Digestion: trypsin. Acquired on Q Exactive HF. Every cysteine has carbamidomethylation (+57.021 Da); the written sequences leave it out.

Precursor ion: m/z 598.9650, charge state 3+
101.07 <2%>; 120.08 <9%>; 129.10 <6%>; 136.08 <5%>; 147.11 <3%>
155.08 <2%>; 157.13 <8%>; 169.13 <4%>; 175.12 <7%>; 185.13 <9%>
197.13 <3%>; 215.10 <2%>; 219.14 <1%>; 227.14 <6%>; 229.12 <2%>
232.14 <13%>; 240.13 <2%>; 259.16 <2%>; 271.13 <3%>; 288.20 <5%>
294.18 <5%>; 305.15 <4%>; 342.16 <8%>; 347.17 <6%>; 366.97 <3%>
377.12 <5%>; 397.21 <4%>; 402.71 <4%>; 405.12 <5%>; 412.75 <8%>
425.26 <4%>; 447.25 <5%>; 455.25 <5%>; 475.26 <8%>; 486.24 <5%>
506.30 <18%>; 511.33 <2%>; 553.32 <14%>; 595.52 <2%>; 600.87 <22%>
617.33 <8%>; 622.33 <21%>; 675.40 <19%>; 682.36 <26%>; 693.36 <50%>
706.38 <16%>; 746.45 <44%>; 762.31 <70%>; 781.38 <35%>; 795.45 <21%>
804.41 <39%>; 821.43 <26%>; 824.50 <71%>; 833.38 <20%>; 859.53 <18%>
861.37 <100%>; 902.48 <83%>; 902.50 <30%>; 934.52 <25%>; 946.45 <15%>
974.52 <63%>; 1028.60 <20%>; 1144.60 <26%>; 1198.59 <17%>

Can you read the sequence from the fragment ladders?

A neutral mass of 1793.873 Da follows from the precursor at m/z 598.9650 with charge 3+.

The y series is read from the C-terminus and starts from water plus a proton (19.018):
y1 175.12: +156.10 = R
y2 232.14: +57.02 = G
y3 347.17: +115.03 = D
y4 475.26: +128.09 = K
y5 622.33: +147.07 = F
y6 693.36: +71.03 = A
y7 821.43: +128.07 = Q
y8 934.52: +113.09 = L/I
Remainder from the last y ion to MH+: 860.36 = a gap (residues unknown)

b series read N-terminus first; origin at a proton (1.007):
b 762.31: +761.30 = a gap (residues unknown)
b 861.37: +99.06 = V

Sequence with mass gaps: [761.30 Da]VLQAFKDGR. I and L are not distinguished.

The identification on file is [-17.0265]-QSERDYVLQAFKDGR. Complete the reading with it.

The gap of 761.30 is [-17.0265]-QSERDY, calculated 761.298.
Whole peptide: calculated 1793.870 Da, measured 1793.873.

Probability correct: 99%
Assigned peaks:
101.07: imm. Q
120.08: imm. F
136.08: imm. Y
175.12: y1
232.14: y2
347.17: y3
402.71: y7-NH3(2+)
475.26: y4
622.33: y5
693.36: y6
762.31: b6
804.41: y7-NH3
821.43: y7
833.38: a7
861.37: b7
934.52: y8